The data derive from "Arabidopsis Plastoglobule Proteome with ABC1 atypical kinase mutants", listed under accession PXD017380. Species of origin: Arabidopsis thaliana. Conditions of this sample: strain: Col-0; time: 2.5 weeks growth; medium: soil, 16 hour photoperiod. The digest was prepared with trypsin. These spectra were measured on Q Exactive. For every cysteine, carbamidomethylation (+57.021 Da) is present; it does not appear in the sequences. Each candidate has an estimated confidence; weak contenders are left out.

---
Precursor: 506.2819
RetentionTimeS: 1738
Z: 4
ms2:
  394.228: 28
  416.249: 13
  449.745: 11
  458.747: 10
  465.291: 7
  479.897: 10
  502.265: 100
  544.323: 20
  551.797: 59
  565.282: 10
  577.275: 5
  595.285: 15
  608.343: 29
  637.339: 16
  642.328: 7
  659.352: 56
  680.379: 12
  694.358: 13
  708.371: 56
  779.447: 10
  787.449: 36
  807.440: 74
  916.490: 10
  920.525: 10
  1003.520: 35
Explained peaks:
544.323	y5
659.352	y6
787.449	y7
394.228	y7²⁺
916.490	y8
458.747	y8²⁺
1003.520	y9
502.265	y9²⁺
551.797	y10²⁺
608.343	y11²⁺
465.291	b4
637.339	b6
708.371	b7
807.440	b8
920.525	b9
642.328	y6-NH3
449.745	y8-H2O²⁺
680.379	a7
779.447	a8
Best candidate: ITLHGDAVLVSEKDQAAVR (confident)
Monoisotopic mass: 2021.0906 Da
Mass error: +3.9 ppm
Cleavages seen: 10 of 18
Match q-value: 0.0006
Neutral mass: 2021.098 Da
Residues whose order the peaks leave open: I1-H4, G5-D6, Q15-R19